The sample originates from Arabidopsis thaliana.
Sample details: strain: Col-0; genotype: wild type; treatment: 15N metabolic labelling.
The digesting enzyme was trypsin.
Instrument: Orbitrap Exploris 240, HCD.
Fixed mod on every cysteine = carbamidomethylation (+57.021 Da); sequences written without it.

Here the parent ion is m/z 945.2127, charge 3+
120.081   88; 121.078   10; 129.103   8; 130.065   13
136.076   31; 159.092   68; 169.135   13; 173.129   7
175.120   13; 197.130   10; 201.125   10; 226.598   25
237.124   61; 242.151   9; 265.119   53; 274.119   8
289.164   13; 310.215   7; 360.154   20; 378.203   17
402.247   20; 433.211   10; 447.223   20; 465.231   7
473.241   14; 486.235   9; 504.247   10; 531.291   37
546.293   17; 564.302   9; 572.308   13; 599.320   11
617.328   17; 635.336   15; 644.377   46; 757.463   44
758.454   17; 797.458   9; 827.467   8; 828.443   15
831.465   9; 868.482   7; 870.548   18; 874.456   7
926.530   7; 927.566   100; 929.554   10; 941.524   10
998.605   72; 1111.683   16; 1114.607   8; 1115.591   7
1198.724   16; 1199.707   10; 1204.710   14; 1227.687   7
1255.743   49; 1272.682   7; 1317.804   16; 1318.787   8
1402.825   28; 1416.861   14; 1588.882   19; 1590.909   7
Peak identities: 120.081 is imm(F) | 136.076 is imm(Y) | 159.092 is imm(W) | 169.135 is int(PV-CO) | 173.129 is int(LS-CO) | 175.120 is y1 | 197.130 is int(PV) | 201.125 is int(LS) | 237.124 is a2 | 242.151 is int(LAG) | 265.119 is b2 | 289.164 is y2 | 310.215 is int(PVL) | 378.203 is b3 | 402.247 is y3 | 447.223 is b4-H2O | 465.231 is b4 | 531.291 is y4 | 546.293 is b5-H2O | 564.302 is b5 | 617.328 is b6-H2O | 635.336 is b6 | 644.377 is y5 | 757.463 is y6 | 831.465 is b8 | 870.548 is y7 | 926.530 is b9-H2O | 927.566 is y8 | 998.605 is y9 | 1111.683 is y10 | 1114.607 is b11-H2O | 1198.724 is y11 | 1227.687 is b12-H2O | 1255.743 is y12 | 1402.825 is y13 | 1588.882 is y14
Peptide call: TYLSVAPVLSTLWFGSLAGLLIEINR (almost certain, 99%)
Modified residues: none
Molecular formula: C134H213N31O36
Mass error: +13.2 ppm
Matched intensity: 76%
Bond coverage: 20 of 25
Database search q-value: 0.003
Measured neutral mass: 2832.616 Da
Stretches of unproven order: T1-Y2, P7-V8, L9-L12